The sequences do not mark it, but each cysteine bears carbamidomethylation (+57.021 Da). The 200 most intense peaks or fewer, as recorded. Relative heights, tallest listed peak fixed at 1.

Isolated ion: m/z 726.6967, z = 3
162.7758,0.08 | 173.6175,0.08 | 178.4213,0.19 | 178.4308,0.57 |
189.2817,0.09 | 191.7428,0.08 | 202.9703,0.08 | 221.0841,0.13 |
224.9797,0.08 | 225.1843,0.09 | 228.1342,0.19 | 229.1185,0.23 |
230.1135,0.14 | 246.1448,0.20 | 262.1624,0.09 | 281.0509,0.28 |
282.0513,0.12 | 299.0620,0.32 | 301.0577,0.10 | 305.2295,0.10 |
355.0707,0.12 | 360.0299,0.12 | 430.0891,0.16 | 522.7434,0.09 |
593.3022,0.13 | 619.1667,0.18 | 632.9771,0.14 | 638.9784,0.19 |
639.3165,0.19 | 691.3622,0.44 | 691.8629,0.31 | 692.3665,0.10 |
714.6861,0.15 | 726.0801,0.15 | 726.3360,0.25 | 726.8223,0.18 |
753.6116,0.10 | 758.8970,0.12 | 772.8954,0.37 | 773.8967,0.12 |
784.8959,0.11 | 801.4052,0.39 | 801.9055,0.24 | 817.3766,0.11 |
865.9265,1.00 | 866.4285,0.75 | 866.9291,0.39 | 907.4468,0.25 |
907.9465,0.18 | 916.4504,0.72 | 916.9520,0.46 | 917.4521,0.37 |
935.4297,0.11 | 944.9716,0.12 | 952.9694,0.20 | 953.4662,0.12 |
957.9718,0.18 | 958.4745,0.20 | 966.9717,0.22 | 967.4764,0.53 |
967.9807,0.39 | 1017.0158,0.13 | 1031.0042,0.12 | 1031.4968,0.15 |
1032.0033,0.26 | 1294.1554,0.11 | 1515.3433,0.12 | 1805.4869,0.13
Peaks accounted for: 228.1342 [y2-H2O+] | 229.1185 [y2-NH3+] | 230.1135 [internal TQ] | 246.1448 [y2+] | 593.3022 [b10++] | 691.3622 [b12++] | 691.8629 [b12++ 13C] | 692.3665 [b12++ 13C2] | 772.8954 [b13++] | 801.4052 [b14++] | 801.9055 [b14++ 13C] | 865.9265 [b15++] | 866.4285 [b15++ 13C] | 866.9291 [b15++ 13C2] | 907.4468 [b16-H2O++] | 907.9465 [b16-H2O++ 13C] | 916.4504 [b16++] | 916.9520 [b16++ 13C] | 917.4521 [b16++ 13C2] | 957.9718 [b17-H2O++] | 958.4745 [b17-H2O++ 13C] | 966.9717 [b17++] | 1031.0042 [b18++] | 1031.4968 [b18++ 13C] | 1032.0033 [b18++ 13C2]
Top candidate: CPGRRPALNYPVYGETTQV
Confidence in the match: 90%
Close rivals: none close
Modified residues: only the fixed ones; Elemental formula: C95H148N28O29S; Calculated mass: 2177.0688 Da; Bond coverage: 8 of 18; Organism: Homo sapiens; Measured neutral mass: 2177.068 Da; Cleavage: one end was not made by the enzyme

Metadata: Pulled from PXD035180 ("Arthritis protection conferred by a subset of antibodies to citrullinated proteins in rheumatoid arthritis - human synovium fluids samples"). The sample under study is from Homo sapiens. Experimental condition: material: synovial fluid, immunoprecipitated; clinical group: rheumatoid arthritis. The proteins were cleaved with trypsin. The fragmentation method was HCD, and the measurements were made on Orbitrap Fusion Lumos.